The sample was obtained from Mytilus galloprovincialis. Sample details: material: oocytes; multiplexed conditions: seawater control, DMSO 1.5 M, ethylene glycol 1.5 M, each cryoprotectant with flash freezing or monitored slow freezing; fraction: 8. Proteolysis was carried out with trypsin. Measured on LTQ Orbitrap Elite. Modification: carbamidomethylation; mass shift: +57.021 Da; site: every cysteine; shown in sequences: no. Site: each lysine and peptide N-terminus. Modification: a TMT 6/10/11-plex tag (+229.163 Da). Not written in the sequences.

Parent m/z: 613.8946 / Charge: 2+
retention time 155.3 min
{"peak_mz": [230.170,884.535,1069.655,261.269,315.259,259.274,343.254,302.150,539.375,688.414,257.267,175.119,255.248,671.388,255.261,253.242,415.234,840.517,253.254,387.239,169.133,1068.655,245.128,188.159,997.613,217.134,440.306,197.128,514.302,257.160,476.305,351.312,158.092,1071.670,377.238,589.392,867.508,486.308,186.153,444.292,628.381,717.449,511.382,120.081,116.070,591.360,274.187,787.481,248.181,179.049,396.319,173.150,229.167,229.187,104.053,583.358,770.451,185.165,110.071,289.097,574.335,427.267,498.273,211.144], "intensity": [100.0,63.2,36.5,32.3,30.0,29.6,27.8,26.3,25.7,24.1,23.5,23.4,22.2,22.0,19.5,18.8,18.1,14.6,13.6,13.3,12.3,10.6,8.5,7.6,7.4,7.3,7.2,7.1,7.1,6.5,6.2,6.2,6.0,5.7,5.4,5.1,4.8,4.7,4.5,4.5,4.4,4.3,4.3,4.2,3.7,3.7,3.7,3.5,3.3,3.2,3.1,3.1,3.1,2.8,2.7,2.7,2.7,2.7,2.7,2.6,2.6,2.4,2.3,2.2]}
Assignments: 175.119 is y1 +R, 274.187 is y2 +V, 444.292 is y4 +GL, 591.360 is y5 +F, 688.414 is y6 +P, 787.481 is y7 +V, 884.535 is y8 +P, 343.254 is b1 +L, 440.306 is b2 +P, 539.375 is b3 +V, 840.517 is b6 +PFG, 158.092 is y1-NH3, 257.160 is y2-NH3, 427.267 is y4-NH3, 574.335 is y5-NH3, 671.388 is y6-NH3, 770.451 is y7-NH3, 867.508 is y8-NH3, 315.259 is a1, 511.382 is a3, 302.150 is int. PFG, 415.234 is int. PFGL, 498.273 is int. PVPFG, 514.302 is int. PFGLV, 120.081 is imm F, 230.170 is tag ion
Best match: LPVPFGLVR
Confidence: 99%
Mods: only the fixed ones | Molecular formula: C57[13C]4H100N13[15N]O12 | Calculated monoisotopic mass: 1225.7750 Da | Precursor error: -0.3 ppm | Share of listed intensity explained: 55% | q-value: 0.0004 | Order not shown by the fragments: none